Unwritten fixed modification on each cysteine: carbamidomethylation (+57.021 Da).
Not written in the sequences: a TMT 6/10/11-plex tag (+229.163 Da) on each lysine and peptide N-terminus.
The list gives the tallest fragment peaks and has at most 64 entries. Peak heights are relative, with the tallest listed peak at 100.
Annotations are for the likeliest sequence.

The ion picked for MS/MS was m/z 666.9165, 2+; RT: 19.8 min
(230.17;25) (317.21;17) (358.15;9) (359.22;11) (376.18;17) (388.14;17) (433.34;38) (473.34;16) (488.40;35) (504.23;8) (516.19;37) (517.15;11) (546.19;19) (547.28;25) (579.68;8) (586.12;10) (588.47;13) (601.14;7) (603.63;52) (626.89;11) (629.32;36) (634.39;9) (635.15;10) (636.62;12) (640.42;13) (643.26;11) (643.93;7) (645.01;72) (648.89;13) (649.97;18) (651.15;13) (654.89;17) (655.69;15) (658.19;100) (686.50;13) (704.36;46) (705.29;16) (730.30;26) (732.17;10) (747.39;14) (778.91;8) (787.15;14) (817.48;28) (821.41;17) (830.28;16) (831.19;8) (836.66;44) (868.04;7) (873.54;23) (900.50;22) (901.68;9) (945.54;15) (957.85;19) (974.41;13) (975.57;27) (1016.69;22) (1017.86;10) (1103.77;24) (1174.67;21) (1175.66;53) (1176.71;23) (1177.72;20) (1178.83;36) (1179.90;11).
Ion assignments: {"317.21": "b1", "358.15": "y1-H2O", "359.22": "y1-NH3", "376.18": "y1", "388.14": "b2", "433.34": "y2", "473.34": "y7²⁺", "488.40": "a3", "516.19": "b3", "517.15": "b3 13C", "546.19": "y3", "601.14": "a4", "603.63": "y4", "629.32": "b4", "658.19": "parent-H2O²⁺", "704.36": "y5", "705.29": "y5 13C", "730.30": "b5", "817.48": "y6", "900.50": "b7", "901.68": "b7 13C", "945.54": "y7", "1016.69": "y8", "1017.86": "y8 13C"}
Plausible peptides:
- SAQLTGLGK [confident]
Modifications: only the fixed ones | Calculated mass: 1331.8178 Da | Error: +0.5 ppm | Protein match: Protein sidekick-2 (SDK2, Q58EX2) | Location: 1260-1268 | Organism: Homo sapiens | Measured neutral mass: 1331.818 Da | Stretches of unproven order: none

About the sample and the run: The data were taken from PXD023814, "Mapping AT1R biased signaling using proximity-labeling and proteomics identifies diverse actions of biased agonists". Derived from Homo sapiens. Experimental condition: material: cells (streptavidin-enriched proximity-labeled proteins); genotype: doxycycline-inducible AT1R-APEX overexpression; extract: biotin-streptavidin enrichment; method: TMT multiplexed labeling, Orbitrap. The proteins were cleaved with trypsin. MS/MS fragmentation: CID. The fragment scans are low resolution (about ±0.5 m/z).